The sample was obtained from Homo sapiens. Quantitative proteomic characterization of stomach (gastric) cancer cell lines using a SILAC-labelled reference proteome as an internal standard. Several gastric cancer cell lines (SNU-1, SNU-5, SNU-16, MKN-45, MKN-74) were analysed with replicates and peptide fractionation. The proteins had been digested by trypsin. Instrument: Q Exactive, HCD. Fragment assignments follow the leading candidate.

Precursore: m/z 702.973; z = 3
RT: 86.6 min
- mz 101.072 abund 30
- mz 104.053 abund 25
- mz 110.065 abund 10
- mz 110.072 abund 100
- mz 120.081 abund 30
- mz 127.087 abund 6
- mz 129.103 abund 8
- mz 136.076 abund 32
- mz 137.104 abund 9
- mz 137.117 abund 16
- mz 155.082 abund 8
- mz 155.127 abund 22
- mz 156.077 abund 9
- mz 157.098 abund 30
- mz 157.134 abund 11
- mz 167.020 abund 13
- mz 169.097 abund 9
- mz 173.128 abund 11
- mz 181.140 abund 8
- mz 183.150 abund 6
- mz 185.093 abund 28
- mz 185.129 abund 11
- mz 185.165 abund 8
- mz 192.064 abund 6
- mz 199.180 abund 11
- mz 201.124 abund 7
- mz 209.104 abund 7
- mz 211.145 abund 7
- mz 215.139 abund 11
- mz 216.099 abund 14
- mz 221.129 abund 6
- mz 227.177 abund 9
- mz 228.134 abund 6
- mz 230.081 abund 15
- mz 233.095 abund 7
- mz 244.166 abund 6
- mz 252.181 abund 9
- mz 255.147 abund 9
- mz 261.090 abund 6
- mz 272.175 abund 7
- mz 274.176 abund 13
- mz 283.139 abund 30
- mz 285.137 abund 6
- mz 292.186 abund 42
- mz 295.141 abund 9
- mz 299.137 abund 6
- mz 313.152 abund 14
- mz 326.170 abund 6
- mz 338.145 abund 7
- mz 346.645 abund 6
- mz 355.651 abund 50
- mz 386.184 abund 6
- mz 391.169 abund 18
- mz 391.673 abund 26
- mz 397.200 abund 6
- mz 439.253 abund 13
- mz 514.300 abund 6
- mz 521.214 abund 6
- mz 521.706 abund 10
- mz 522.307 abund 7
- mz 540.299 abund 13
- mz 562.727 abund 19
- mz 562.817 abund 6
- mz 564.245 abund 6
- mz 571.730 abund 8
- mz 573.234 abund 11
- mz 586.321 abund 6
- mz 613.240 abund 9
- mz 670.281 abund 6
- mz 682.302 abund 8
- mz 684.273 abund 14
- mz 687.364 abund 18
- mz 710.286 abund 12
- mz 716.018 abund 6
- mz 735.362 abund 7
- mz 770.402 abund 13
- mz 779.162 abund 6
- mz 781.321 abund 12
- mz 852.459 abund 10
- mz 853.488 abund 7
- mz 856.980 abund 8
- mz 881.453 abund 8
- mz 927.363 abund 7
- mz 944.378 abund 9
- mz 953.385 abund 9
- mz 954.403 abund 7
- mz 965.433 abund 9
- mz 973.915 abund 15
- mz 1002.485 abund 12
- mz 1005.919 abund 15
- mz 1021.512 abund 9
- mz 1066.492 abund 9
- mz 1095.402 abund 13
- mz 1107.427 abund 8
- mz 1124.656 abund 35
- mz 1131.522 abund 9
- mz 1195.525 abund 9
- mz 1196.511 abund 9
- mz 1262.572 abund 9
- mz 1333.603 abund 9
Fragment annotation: 155.127 is y1 +K(+8.01), 292.186 is y2 +H, 439.253 is y3 +F, 540.299 is y4 +T, 687.364 is y5 +F, 965.433 is y7 +MM(+15.99), 1066.492 is y8 +T, 1195.525 is y9 +E, 185.093 is b2 +PS, 313.152 is b3 +Q, 573.234 is b5 +ME, 710.286 is b6 +H, 355.651 is b6^2+, 781.321 is b7 +A, 391.169 is b7^2+, 521.214 is b9^2+ +ME, 571.730 is b10^2+ +T, 137.117 is y1-18, 274.176 is y2-18, 770.402 is y6-64, 1262.572 is y10-64, 953.385 is y15-17^2+, 295.141 is b3-18, 346.645 is b6-18^2+, 562.727 is b10-18^2+, 157.098 is a2, 682.302 is a6, 209.104 is int HA, 216.099 is int SQ, 233.095 is int TM, 261.090 is int ME, 285.137 is int FH, 338.145 is int EHA, 386.184 is int TFH, 101.072 is imm(Q), 104.053 is imm(M), 110.072 is imm(H), 120.081 is imm(F)
Proposed peptides:
* PSQMEHAMETMM(+15.99)FTFHK(+8.01): 0.50
* PSQMEHAMETM(+15.99)MFTFHK(+8.01): 0.50
Source protein: Protein S100-A10 (S100A10, P60903)
Position in protein: 2-18
Taxon: Homo sapiens